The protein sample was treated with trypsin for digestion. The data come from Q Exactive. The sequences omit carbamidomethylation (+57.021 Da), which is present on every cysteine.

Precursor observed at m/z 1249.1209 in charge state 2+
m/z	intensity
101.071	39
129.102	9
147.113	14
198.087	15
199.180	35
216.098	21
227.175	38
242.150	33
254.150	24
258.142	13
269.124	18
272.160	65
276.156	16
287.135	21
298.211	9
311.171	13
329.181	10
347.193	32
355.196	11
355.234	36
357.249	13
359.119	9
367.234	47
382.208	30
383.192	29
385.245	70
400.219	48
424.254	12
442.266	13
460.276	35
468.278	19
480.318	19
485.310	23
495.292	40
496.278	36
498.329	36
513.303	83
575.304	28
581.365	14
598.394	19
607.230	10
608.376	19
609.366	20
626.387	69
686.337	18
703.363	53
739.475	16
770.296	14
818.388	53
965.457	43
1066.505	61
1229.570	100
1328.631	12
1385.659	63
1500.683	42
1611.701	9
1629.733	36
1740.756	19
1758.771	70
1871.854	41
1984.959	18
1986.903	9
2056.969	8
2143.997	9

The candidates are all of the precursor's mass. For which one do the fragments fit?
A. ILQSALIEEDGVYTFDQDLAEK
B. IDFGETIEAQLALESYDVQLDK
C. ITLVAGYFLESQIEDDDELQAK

A, which is ILQSALIEEDGVYTFDQDLAEK. b and y ion matches: 22 for A, 1 for B and 4 for C.

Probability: 99%
Fragment assignments: y1 +K at 147.113, y2 +E at 276.156, y3 +A at 347.193, y4 +L at 460.276, y5 +D at 575.304, y6 +Q at 703.363, y7 +D at 818.388, y8 +F at 965.457, y9 +T at 1066.505, y10 +Y at 1229.570, y11 +V at 1328.631, y12 +G at 1385.659, y13 +D at 1500.683, y14 +E at 1629.733, y15 +E at 1758.771, y16 +I at 1871.854, b2 +IL at 227.175, b3 +Q at 355.234, b4 +S at 442.266, b5 +A at 513.303, b6 +L at 626.387, b7 +I at 739.475, y1-H2O at 129.102, y2-H2O at 258.142, y3-H2O at 329.181, y6-NH3 at 686.337, y15-H2O at 1740.756, b4-H2O at 424.254, b5-H2O at 495.292, b5-NH3 at 496.278, b6-H2O at 608.376, b6-NH3 at 609.366, a2 at 199.180, a5 at 485.310, a6 at 598.394, int(QS-H2O) at 198.087, int(QS) at 216.098, int(LQ) at 242.150, int(SAL-H2O) at 254.150, int(QSA-H2O) at 269.124, int(SAL) at 272.160, int(QSA) at 287.135, int(ALI) at 298.211, int(DQD) at 359.119, int(SALI) at 385.245, int(LQSA) at 400.219, imm(Q) at 101.071